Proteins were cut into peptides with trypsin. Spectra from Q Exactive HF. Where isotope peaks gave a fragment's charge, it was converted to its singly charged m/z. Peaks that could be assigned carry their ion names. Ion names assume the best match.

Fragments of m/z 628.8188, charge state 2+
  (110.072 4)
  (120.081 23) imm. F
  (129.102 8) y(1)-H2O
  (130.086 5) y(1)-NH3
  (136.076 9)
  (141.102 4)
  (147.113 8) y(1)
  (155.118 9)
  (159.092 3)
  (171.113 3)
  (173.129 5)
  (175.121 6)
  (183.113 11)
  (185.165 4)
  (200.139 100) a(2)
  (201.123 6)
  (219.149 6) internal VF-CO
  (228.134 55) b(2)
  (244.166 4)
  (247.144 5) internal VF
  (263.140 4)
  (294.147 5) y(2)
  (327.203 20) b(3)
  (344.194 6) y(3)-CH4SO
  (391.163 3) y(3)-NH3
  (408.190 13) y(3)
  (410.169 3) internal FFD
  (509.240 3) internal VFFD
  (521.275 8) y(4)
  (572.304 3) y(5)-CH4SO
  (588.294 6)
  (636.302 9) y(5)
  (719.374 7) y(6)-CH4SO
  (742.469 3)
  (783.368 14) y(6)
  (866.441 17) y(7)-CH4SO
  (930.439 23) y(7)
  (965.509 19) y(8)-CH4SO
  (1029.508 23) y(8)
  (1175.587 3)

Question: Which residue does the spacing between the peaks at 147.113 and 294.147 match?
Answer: The residue matching the gap of 147.034 is methionine (M) with oxidation, residue mass 147.035.

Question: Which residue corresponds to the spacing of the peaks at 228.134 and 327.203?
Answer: The gap is 99.069, which matches valine (V), residue mass 99.068.

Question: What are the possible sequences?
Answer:
1. NIVFFDINM[+15.9949]K: 99%

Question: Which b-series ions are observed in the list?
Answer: b2 and b3.

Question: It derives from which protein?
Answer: Cellulose synthase A catalytic subunit 1 [UDP-forming] (CESA1, O48946), residues 610 to 619 (not unique: other genes encoding it, 1).

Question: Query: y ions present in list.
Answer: y1, y2, y3, y4, y5, y6, y7 and y8.